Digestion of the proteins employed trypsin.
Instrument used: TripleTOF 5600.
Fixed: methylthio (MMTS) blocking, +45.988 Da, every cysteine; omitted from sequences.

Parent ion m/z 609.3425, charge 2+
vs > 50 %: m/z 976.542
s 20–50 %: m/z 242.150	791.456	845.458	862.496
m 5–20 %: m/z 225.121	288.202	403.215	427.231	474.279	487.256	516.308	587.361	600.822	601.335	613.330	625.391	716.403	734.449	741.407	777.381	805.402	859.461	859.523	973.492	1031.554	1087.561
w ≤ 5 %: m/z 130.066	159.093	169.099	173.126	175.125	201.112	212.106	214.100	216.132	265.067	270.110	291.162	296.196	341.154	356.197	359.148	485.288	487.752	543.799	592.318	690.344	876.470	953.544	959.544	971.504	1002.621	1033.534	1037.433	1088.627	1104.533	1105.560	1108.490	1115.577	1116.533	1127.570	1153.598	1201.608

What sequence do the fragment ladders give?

Taking the precursor at m/z 609.3425 with its charge of 2+, we get a neutral mass of 1216.670 Da.

Start at 19.018 (water plus a proton) and follow the y series from the C-terminus:
y1 175.125: +156.107 = R
y2 288.202: +113.077 = L/I
y3 474.279: +186.077 = W
y4 587.361: +113.082 = L/I
y5 734.449: +147.088 = F
y6 791.456: +57.007 = G
y7 862.496: +71.040 = A
y8 976.542: +114.046 = N
Step from the last y ion to MH+: 241.14 = a mass that would fit L/I + Q

b series (read from the N-terminus; start 1.007, a proton):
b2 242.150: +241.143 = a mass that would fit L/I + Q
b3 356.197: +114.047 = N
b4 427.231: +71.034 = A

The steps fix {241.143}NAGFLWLR, where a mass stands for residues that they leave open. Read L as L or I.

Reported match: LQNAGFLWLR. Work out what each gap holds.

The gap of 241.143 is LQ, calculated 241.143.
Its calculated mass is 1216.672 Da, and the precursor gives 1216.670.

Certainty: almost certain, 99%
Ion assignments: 159.093 is immonium W; 175.125 is y1; 225.121 is b2-NH3; 242.150 is b2; 288.202 is y2; 356.197 is b3; 427.231 is b4; 474.279 is y3; 587.361 is y4; 600.822 is parent-NH3²⁺; 734.449 is y5; 791.456 is y6; 845.458 is y7-NH3; 862.496 is y7; 976.542 is y8; 1087.561 is y9-NH3